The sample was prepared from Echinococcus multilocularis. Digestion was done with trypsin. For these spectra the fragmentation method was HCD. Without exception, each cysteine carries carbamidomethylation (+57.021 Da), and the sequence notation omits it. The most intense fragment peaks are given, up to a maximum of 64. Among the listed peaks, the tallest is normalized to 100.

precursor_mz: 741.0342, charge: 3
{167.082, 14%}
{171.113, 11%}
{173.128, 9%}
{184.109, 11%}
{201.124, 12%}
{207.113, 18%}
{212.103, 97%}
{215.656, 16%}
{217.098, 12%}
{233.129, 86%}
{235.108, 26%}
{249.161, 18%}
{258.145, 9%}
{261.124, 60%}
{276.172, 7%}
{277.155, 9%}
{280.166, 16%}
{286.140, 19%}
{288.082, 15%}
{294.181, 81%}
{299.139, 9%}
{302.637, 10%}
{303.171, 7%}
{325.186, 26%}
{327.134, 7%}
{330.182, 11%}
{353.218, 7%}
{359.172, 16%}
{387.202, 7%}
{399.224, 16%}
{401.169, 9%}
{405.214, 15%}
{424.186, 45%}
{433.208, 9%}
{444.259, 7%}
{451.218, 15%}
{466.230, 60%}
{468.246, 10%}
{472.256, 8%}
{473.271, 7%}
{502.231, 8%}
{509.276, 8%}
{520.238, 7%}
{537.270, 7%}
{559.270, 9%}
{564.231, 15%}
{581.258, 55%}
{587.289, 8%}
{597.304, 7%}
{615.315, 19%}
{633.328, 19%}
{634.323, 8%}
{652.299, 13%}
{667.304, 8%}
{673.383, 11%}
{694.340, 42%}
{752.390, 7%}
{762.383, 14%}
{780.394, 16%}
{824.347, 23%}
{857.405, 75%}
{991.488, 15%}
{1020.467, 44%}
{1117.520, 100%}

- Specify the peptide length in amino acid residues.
  19 residues.

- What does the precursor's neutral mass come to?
  2220.081 Da. Working: subtract the proton mass 1.00728 from the m/z, then multiply by 3.

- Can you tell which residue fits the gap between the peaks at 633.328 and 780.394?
  The gap equals 147.066 and corresponds to phenylalanine (F), which has a residue mass of 147.068.

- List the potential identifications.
  FSLGLDFPNLPYYIDGDFK
Estimated probability: 0.99

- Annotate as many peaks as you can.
  294.181 y2, 466.230 y4, 581.258 y5, 694.340 y6, 857.405 y7, 1020.467 y8, 1117.520 y9, 559.270 y9++, 235.108 b2, 405.214 b4, 633.328 b6, 780.394 b7, 991.488 b9, 276.172 y2-H2O, 277.155 y2-NH3, 564.231 y5-NH3, 217.098 b2-H2O, 330.182 b3-H2O, 387.202 b4-H2O, 615.315 b6-H2O, 762.383 b7-H2O, 207.113 a2, 171.113 int. LG, 173.128 int. SL-CO, 184.109 int. PN-CO, 201.124 int. SL, 212.103 int. PN, 233.129 int. PY-CO, 258.145 int. SLG, 261.124 int. PY, 286.140 int. GLD, 288.082 int. DGD, 299.139 int. YY-CO, 325.186 int. PNL, 327.134 int. YY, 359.172 int. FPN, 399.224 int. LGLD, 401.169 int. IDGD, 424.186 int. PYY, 433.208 int. GLDF, 472.256 int. FPNL, 537.270 int. LPYY, 652.299 int. PYYID

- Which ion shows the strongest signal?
  The peak at m/z 1117.520 is the ion y9, which here means the last 9 residues (PYYIDGDFK), charge 1+.

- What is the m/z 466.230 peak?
  m/z 466.230 is y4: the last 4 residues (GDFK), charge 1+.